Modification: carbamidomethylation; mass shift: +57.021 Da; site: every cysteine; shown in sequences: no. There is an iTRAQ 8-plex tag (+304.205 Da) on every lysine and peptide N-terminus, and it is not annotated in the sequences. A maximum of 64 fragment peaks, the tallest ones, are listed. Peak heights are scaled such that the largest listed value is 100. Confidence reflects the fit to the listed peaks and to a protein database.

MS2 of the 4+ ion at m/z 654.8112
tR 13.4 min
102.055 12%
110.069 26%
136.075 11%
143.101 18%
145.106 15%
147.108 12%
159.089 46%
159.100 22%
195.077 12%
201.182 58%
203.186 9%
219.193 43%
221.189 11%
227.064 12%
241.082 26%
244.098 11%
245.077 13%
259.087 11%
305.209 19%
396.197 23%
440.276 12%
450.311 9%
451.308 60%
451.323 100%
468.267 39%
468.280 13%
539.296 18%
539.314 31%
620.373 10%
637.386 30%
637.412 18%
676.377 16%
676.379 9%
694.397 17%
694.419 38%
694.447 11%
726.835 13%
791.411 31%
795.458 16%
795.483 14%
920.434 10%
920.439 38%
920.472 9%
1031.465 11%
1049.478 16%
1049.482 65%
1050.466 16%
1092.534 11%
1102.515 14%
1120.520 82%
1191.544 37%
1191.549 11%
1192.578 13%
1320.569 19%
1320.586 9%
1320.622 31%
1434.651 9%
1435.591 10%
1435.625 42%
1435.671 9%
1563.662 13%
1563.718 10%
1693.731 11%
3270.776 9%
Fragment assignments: immonium E (102.055) | immonium H (110.069) | immonium Y (136.075) | immonium W (159.089) | DE-H2O internal (227.064) | DE internal (245.077) | whole tag (305.209) | b4²⁺ (396.197) | a1 (440.276) | y1 (451.323) | b1 (468.280) | b2 (539.314) | y2-NH3 (620.373) | y2 (637.386) | b3 (676.377) | y3 (694.419) | b4 (791.411) | y4 (795.458) | b5 (920.439) | b6-H2O (1031.465) | b6 (1049.482) | b7-H2O (1102.515) | b7 (1120.520) | b8 (1191.549) | b9 (1320.586) | b10 (1435.625) | b11 (1563.662)
Candidate sequences:
#1 YAHDEEAAEDQEETGWK 0.99
Modified residues: only the fixed ones
Calculated monoisotopic mass: 2615.2237 Da
Share of listed intensity explained: 52%
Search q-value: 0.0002
Observed mass: 2615.216 Da
Order not fixed by the main ion series: none

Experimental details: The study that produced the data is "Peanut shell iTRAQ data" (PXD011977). Sample: Arachis hypogaea. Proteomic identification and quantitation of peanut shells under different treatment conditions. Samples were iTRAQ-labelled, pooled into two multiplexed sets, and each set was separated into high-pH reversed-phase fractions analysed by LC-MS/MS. Sample conditions: run type: fraction series; material: shell; extract: high-pH reversed-phase peptide fraction; itraq channels: mixed treatment conditions. Protease used: trypsin. The experiment used TripleTOF 5600 as its mass spectrometer.